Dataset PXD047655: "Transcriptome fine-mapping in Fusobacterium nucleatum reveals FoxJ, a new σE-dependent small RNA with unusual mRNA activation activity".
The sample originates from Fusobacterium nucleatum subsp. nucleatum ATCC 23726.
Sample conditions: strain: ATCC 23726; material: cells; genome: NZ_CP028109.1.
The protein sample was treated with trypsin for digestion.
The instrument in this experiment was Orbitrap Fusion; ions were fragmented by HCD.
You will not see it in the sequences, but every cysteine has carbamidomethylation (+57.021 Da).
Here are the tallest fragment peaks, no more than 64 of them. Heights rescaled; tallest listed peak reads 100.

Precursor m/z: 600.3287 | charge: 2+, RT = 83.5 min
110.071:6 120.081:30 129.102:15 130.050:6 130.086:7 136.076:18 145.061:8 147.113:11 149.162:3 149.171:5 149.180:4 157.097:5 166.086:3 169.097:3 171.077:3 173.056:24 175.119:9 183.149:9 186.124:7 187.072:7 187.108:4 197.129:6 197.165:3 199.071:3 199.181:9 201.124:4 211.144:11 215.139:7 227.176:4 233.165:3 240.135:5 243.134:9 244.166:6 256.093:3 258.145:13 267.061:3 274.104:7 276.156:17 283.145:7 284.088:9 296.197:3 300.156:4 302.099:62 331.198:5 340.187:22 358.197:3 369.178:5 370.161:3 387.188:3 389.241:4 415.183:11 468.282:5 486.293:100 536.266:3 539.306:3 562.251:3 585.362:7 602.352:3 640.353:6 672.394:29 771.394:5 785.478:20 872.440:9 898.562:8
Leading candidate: DGELISVPLEK 99%
PTMs: none; Precursor error: -1.4 ppm; Protein match: DUF374 domain-containing protein (HMPREF0397_1748, D5REW3); Taxon: Fusobacterium nucleatum; Observed mass: 1198.643 Da
Labelled peaks: 147.113 = y1 +K; 276.156 = y2 +E; 389.241 = y3 +L; 486.293 = y4 +P; 585.362 = y5 +V; 672.394 = y6 +S; 785.478 = y7 +I; 898.562 = y8 +L; 173.056 = b2 +DG; 302.099 = b3 +E; 415.183 = b4 +L; 129.102 = y1-H2O; 130.086 = y1-NH3; 258.145 = y2-H2O; 468.282 = y4-H2O; 284.088 = b3-H2O; 145.061 = a2; 274.104 = a3; 387.188 = a4; 169.097 = int(SV-H2O); 183.149 = int(PL-CO); 187.072 = int(GE); 187.108 = int(SV); 197.129 = int(VP); 199.181 = int(LI-CO); 201.124 = int(IS); 211.144 = int(PL); 215.139 = int(EL-CO); 227.176 = int(LI); 243.134 = int(EL); 300.156 = int(GEL); 340.187 = int(PLE)